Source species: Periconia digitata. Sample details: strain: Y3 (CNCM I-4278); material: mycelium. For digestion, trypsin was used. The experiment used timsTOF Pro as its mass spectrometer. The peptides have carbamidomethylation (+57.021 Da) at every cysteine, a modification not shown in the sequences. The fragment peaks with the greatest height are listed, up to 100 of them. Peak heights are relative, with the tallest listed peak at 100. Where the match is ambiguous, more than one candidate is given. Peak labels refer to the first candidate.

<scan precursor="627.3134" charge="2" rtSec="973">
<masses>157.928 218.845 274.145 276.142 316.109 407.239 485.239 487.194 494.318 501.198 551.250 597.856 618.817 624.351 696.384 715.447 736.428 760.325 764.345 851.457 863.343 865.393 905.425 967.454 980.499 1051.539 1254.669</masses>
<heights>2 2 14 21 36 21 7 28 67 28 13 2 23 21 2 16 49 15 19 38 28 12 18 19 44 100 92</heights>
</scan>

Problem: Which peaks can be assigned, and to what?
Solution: y4 at 494.32; y6 at 736.43; y7 at 851.46; y8 at 980.50; y9 at 1051.54; b3 at 274.15; b7 at 760.33; precursor-NH3 2+ at 618.82

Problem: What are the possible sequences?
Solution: TTAEDIEPHLK
Chance of being right: 98%

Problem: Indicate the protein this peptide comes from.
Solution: Ran GTPase activating protein 1 (PDIGIT_LOCUS4587, A0A9W4UC40), residues 17 to 27.

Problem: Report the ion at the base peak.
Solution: Peak at m/z 1051.539, assigned y9: the last 9 residues (AEDIEPHLK), charge 1+.

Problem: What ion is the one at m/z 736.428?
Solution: Peak at m/z 736.428, assigned y6: the last 6 residues (IEPHLK), charge 1+.

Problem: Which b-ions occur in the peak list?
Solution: b3 and b7.